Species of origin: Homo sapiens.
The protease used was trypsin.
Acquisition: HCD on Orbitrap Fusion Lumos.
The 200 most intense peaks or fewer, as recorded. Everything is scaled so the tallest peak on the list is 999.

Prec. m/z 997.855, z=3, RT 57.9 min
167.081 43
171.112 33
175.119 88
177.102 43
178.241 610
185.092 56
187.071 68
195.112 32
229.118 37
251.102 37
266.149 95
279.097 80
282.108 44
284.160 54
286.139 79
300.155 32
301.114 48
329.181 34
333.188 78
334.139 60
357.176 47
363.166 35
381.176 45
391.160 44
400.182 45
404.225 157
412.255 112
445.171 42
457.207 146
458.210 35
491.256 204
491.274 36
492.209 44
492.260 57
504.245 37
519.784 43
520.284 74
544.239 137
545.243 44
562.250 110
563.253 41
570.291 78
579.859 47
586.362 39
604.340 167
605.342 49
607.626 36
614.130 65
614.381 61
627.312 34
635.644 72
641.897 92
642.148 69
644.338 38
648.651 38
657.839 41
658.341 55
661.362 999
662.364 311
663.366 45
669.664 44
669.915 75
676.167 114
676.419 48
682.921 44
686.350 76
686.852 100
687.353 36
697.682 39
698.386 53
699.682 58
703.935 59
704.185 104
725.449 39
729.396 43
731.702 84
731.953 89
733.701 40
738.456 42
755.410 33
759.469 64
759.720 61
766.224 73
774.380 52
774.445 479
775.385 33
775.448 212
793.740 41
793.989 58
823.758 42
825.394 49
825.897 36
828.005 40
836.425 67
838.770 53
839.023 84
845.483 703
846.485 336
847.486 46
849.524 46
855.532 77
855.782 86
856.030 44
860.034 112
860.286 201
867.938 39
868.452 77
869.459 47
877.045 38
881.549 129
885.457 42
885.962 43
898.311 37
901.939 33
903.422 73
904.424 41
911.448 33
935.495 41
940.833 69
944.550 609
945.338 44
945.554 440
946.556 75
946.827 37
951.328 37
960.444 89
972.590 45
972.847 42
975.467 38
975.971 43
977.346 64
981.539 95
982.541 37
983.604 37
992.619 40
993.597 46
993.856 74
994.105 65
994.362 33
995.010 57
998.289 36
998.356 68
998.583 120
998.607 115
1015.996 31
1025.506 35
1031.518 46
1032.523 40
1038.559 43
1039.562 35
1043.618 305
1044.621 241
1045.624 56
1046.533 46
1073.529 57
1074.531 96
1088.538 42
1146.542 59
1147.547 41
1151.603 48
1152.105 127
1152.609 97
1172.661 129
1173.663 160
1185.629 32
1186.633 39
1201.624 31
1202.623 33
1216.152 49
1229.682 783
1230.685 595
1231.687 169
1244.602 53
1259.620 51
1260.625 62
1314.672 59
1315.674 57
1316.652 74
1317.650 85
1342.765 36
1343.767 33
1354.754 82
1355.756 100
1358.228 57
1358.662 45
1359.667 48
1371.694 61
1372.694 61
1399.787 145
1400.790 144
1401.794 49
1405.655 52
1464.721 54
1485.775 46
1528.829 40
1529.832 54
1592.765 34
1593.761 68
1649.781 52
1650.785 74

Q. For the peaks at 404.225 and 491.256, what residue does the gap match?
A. The two peaks differ by 87.031; this matches serine (S), residue mass 87.032.

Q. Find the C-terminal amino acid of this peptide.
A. Arginine, symbol R.

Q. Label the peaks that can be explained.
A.
m/z 175.12: y1
m/z 333.19: y3
m/z 404.23: y4
m/z 491.26: y5
m/z 604.34: y6
m/z 661.36: y7
m/z 774.45: y8
m/z 845.48: y9
m/z 944.55: y10
m/z 1043.62: y11
m/z 1172.66: y12
m/z 1229.68: y13
m/z 1342.77: y14
m/z 1399.79: y15
m/z 1528.83: y16
m/z 1151.60: y23²⁺
m/z 279.10: b2
m/z 562.25: b5
m/z 1031.52: b9
m/z 1146.54: b10
m/z 1259.62: b11
m/z 1316.65: b12
m/z 1592.77: b14
m/z 1649.78: b15
m/z 825.39: b15²⁺
m/z 644.34: y7-NH3
m/z 445.17: b4-H2O
m/z 544.24: b5-H2O
m/z 901.94: b17-NH3²⁺
m/z 1016.00: b19-NH3²⁺
m/z 251.10: a2
m/z 167.08: int(PS-H2O)
m/z 171.11: int(IG)
m/z 185.09: int(PS)
m/z 187.07: int(EG)
m/z 195.11: int(PP)
m/z 229.12: int(DI)
m/z 266.15: int(PSV-H2O)
m/z 284.16: int(PSV)
m/z 286.14: int(DIG)
m/z 300.16: int(EGI)
m/z 329.18: int(GLSA)
m/z 334.14: int(GFE)
m/z 357.18: int(EGIG)
m/z 391.16: int(GFEG)
m/z 412.26: int(PSVK)
m/z 457.21: int(PPFD)
m/z 570.29: int(PPFDI)
m/z 627.31: int(PPFDIG)
m/z 458.21: int(PPFD) isotope
m/z 492.26: y5 isotope
m/z 545.24: b5-H2O isotope
m/z 563.25: b5 isotope
m/z 605.34: y6 isotope
m/z 662.36: y7 isotope
m/z 663.37: y7 2nd isotope
m/z 775.45: y8 isotope
m/z 825.90: b15²⁺ isotope
m/z 846.49: y9 isotope
m/z 847.49: y9 2nd isotope
m/z 945.55: y10 isotope
m/z 946.56: y10 2nd isotope
m/z 1032.52: b9 isotope
m/z 1044.62: y11 isotope
m/z 1045.62: y11 2nd isotope
m/z 1147.55: b10 isotope
m/z 1152.11: y23²⁺ isotope
m/z 1152.61: y23²⁺ 2nd isotope
m/z 1173.66: y12 isotope
m/z 1230.69: y13 isotope
m/z 1231.69: y13 2nd isotope
m/z 1260.63: b11 isotope
m/z 1317.65: b12 isotope
m/z 1343.77: y14 isotope
m/z 1400.79: y15 isotope
m/z 1401.79: y15 2nd isotope
m/z 1529.83: y16 isotope
m/z 1650.79: b15 isotope

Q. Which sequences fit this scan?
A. YDPSVKPPFDIGFEGIGEVVALGLSASAR (99%)

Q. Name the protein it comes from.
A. Prostaglandin reductase 3 (PTGR3, Q8N4Q0), residues 86 to 114.

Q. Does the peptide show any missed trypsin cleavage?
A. No missed sites.